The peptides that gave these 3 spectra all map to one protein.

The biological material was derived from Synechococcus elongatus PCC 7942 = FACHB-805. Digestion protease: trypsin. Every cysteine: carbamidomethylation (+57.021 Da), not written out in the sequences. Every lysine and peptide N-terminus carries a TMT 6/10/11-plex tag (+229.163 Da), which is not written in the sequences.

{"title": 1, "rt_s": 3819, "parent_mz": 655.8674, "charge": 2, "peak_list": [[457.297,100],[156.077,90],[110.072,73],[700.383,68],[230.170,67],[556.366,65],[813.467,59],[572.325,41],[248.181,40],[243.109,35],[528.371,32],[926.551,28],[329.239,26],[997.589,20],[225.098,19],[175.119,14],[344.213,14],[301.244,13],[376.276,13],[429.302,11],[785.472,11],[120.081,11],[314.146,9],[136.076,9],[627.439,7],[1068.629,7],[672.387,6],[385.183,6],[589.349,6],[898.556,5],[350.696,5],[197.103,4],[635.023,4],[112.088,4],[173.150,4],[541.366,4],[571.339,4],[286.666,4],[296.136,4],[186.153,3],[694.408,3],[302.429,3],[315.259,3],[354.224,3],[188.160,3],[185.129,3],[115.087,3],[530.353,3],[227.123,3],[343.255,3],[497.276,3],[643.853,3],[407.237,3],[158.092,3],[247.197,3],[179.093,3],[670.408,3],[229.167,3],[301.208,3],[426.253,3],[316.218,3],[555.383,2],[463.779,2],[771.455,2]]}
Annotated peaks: 156.077 is y1 +H; 243.109 is y2 +S; 314.146 is y3 +A; 385.183 is y4 +A; 344.213 is b1 +N; 457.297 is b2 +L; 572.325 is b3 +D; 700.383 is b4 +Q; 813.467 is b5 +L; 926.551 is b6 +L; 997.589 is b7 +A; 1068.629 is b8 +A; 225.098 is y2-H2O; 296.136 is y3-H2O; 316.218 is a1; 429.302 is a2; 672.387 is a4; 785.472 is a5; 898.556 is a6; 185.129 is internal LA; 110.072 is Imm-H; 230.170 is intact tag
Best candidate: NLDQLLAASH, probability 0.99

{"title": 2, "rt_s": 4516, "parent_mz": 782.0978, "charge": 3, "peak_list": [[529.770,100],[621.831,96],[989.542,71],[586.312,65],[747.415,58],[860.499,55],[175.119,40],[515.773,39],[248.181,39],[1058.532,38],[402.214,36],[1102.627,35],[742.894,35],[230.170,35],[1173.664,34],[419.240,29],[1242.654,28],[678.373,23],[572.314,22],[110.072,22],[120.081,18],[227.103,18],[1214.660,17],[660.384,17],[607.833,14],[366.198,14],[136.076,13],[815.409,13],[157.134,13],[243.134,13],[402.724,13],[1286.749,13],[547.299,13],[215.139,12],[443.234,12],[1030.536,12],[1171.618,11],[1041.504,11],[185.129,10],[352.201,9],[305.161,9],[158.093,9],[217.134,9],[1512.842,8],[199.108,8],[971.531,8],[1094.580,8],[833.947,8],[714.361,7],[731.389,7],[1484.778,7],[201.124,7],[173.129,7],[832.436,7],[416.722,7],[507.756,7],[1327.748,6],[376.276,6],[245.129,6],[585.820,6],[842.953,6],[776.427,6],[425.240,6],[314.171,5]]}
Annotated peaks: 175.119 is y1 +R; 419.240 is y3 +PF; 547.299 is y4 +Q; 660.384 is y5 +L; 747.415 is y6 +S; 860.499 is y7 +I; 989.542 is y8 +E; 1102.627 is y9 +I; 1173.664 is y10 +A; 1286.749 is y11 +L; 1512.842 is y13 +PE; 731.389 is b4; 366.198 is b4++; 832.436 is b5 +T; 416.722 is b5++; 1058.532 is b7 +PE; 529.770 is b7++; 1171.618 is b8 +L; 586.312 is b8++; 1242.654 is b9 +A; 621.831 is b9++; 678.373 is b10++ +I; 1484.778 is b11 +E; 742.894 is b11++; 842.953 is b13++ +IS; 158.093 is y1-NH3; 305.161 is y2-NH3; 402.214 is y3-NH3; 971.531 is y8-H2O; 714.361 is b4-NH3; 815.409 is b5-NH3; 1041.504 is b7-NH3; 833.947 is b13-H2O++; 1030.536 is a7; 1214.660 is a9; 776.427 is p-NH3+++; 157.134 is internal LA-CO; 173.129 is internal IS-CO; 185.129 is internal LA; 199.108 is internal TP; 201.124 is internal IS; 215.139 is internal EL-CO; 217.134 is internal PF-CO; 227.103 is internal PE; 243.134 is internal EL; 245.129 is internal PF; 314.171 is internal ELA; 120.081 is Imm-F; 230.170 is intact tag
Best candidate: ERSETPELAIEISLQPFR, probability 0.99

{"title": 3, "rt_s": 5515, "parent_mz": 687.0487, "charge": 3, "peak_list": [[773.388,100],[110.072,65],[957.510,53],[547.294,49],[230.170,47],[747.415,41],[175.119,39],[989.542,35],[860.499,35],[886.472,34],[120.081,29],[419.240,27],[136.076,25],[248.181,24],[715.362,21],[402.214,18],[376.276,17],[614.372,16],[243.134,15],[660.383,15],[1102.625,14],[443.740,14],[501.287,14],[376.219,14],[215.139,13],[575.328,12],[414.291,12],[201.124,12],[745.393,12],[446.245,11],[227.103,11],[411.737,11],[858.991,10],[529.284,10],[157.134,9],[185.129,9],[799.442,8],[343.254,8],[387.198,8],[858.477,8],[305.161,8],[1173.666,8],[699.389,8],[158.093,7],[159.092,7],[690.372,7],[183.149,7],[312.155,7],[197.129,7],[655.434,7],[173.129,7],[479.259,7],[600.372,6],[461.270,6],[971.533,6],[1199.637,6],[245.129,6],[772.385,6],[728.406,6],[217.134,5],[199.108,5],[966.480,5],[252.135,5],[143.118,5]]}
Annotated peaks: 175.119 is y1 +R; 419.240 is y3 +PF; 660.383 is y5 +LQ; 747.415 is y6 +S; 860.499 is y7 +I; 989.542 is y8 +E; 1102.625 is y9 +I; 1173.666 is y10 +A; 446.245 is b2 +SE; 547.294 is b3 +T; 773.388 is b5 +PE; 886.472 is b6 +L; 957.510 is b7 +A; 1199.637 is b9 +IE; 158.093 is y1-NH3; 305.161 is y2-NH3; 402.214 is y3-NH3; 971.533 is y8-H2O; 699.389 is y12-H2O++; 529.284 is b3-H2O; 745.393 is a5; 858.477 is a6; 157.134 is internal LA-CO; 173.129 is internal IS-CO; 185.129 is internal LA; 199.108 is internal TP; 201.124 is internal IS; 215.139 is internal EL-CO; 217.134 is internal PF-CO; 227.103 is internal PE; 243.134 is internal EL; 245.129 is internal PF; 120.081 is Imm-F; 230.170 is intact tag
Best candidate: SETPELAIEISLQPFR, probability 0.98

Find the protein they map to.
Uroporphyrinogen decarboxylase (hemE, P16891).

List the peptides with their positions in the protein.
ERSETPELAIEISLQPFR (49-66), SETPELAIEISLQPFR (51-66), NLDQLLAASH (345-354).

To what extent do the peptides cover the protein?
Residues covered: 28; residues in the protein: 354; coverage: 8%.